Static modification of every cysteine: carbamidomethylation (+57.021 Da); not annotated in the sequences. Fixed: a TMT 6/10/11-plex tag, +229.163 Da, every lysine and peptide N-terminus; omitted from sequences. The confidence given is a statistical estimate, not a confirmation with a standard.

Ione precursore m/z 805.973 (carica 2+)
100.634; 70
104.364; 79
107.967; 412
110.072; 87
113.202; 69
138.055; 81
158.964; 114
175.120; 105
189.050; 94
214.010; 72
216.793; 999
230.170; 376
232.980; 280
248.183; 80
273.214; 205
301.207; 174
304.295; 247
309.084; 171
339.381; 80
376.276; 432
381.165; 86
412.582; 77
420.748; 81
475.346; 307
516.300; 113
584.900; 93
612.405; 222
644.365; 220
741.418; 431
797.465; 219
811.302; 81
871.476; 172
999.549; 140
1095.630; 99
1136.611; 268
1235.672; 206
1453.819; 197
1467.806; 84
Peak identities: 376.28 (y1+), 475.35 (y2+), 612.41 (y3+), 1095.63 (y7+), 301.21 (b1+), 516.30 (b3+), 644.37 (b4+), 871.48 (b6+), 999.55 (b7+), 1136.61 (b8+), 1235.67 (b9+), 273.21 (a1+), 797.47 (precursor-NH3++), 110.07 (imm H), 230.17 (cleaved tag)
Top candidate: ASQQINQHVK
Confidence: 99%
Modified residues: only the fixed ones
Matched intensity: 44%
Bonds covered: 7 of 9
Source protein: Corticosteroid-binding globulin (Serpina6, P31211)
Protein positions: 158-167
Protein's organism: Rattus norvegicus
Stretches of unproven order: S2-Q3, I5-N6

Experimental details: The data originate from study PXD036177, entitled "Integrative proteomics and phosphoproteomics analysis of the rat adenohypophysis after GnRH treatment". The sample was prepared from Rattus norvegicus. Sample details: material: adenohypophysis; multiplexed conditions: negative control and GnRH (gonadorelin) treated. The sample was digested using trypsin. MS2 spectra: HCD, acquired on Q Exactive HF.